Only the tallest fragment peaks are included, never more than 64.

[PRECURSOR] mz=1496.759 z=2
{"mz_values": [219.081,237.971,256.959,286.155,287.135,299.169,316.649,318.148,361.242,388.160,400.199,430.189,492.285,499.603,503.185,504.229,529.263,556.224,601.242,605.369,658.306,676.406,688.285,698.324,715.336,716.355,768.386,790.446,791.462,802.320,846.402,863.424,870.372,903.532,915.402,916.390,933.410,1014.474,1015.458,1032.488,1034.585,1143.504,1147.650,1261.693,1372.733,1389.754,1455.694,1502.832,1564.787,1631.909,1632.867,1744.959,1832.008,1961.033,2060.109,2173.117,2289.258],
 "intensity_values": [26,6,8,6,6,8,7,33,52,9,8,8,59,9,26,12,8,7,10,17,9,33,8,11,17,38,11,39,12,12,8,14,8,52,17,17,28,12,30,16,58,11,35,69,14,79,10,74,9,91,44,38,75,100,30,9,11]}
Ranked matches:
#1 SMVWNSDLVESLELQNLMLNALMTIK	99%
PTMs: none
Molecular formula: C131H218N32O41S3
Calculated monoisotopic mass: 2991.5119 Da
Backbone bonds with an ion: 19 of 25
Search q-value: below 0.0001
Protein: succinate dehydrogenase (NEMVEDRAFT_v1g113343, A7SCJ3)
Neutral mass: 2991.503 Da
Residues whose order the peaks leave open: S1-M2, N5-L8, T24-K26
Fragment annotation:
219.081	b2
286.155	internal VW
299.169	internal LNA
318.148	b3
361.242	y3
388.160	internal WNS
400.199	internal VWN
492.285	y4
503.185	internal WNSD
504.229	b4
601.242	b5-NH3
605.369	y5
676.406	y6
688.285	b6-NH3
790.446	y7
802.320	b7-H2O
903.532	y8
915.402	b8-H2O
916.390	b8-NH3
933.410	b8
1014.474	b9-H2O
1015.458	b9-NH3
1032.488	b9
1034.585	y9
1143.504	b10-H2O
1147.650	y10
1261.693	y11
1372.733	y12-NH3
1389.754	y12
1502.832	y13
1631.909	y14
1744.959	y15
1832.008	y16
1961.033	y17
2060.109	y18

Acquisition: The sample originates from Nematostella vectensis. Peptides were generated by digestion with trypsin. How were the spectra acquired? On Q Exactive, using HCD.